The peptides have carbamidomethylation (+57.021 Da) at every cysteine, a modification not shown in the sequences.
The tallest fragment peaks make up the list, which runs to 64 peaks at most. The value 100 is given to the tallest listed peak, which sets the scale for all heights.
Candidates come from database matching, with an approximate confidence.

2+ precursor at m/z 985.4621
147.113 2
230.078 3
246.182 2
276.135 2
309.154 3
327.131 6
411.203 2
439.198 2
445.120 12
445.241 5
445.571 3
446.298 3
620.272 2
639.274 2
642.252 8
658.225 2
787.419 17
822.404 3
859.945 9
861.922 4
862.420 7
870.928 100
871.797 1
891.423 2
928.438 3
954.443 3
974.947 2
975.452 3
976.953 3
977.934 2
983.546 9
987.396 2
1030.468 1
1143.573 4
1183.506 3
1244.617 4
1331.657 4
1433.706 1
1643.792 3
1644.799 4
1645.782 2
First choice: NDPPNTSTCPVPEDSLVK (99%)
Calculated monoisotopic mass: 1968.9099 Da
Intensity explained: 74%
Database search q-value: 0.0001
From protein: GPRIN family member 3 (Gprin3, A0ABK0LZG4)
Location: 188-205
Protein's organism: Rattus norvegicus
Precursor neutral mass: 1968.910 Da
Order not shown by the fragments: P4-T6, P10-V11, P12-D14, S15-L16
Annotation:
147.113 2 y1
230.078 3 b2
246.182 2 y2
276.135 2 none
309.154 3 int PPN
327.131 6 b3
411.203 2 none
439.198 2 none
445.120 12 none
445.241 5 none
445.571 3 none
446.298 3 y4
620.272 2 none
639.274 2 b6
642.252 8 none
658.225 2 none
787.419 17 y7
822.404 3 y15^2
859.945 9 none
861.922 4 y16-H2O^2
862.420 7 y16-NH3^2
870.928 100 y16^2
871.797 1 none
891.423 2 none
928.438 3 y17^2
954.443 3 none
974.947 2 none
975.452 3 none
976.953 3 parent-NH3^2
977.934 2 none
983.546 9 y9
987.396 2 none
1030.468 1 none
1143.573 4 y10
1183.506 3 b11
1244.617 4 y11
1331.657 4 y12
1433.706 1 none
1643.792 3 y15
1644.799 4 y15 M+1
1645.782 2 none

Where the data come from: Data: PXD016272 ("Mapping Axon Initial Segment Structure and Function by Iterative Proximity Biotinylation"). Derived from Rattus norvegicus. The study maps the proteome of the neuronal axon initial segment by proximity biotinylation in cultured rat hippocampal neurons. BirA* was fused to NF186, Ndel1 or Trim46 to target membrane, cytosolic and microtubule compartments, with a non-targeted mutant (NF186 lacking FIGQY) or a reversed fusion orientation as comparison. Biotinylated proteins were captured on streptavidin and quantified by spectral counts. Experimental condition: strain: Sprague-Dawley; material: primary hippocampal neurons; extract: streptavidin pull-down of biotinylated proteins. Proteins were subjected to digestion with trypsin. How were the ions fragmented? By HCD.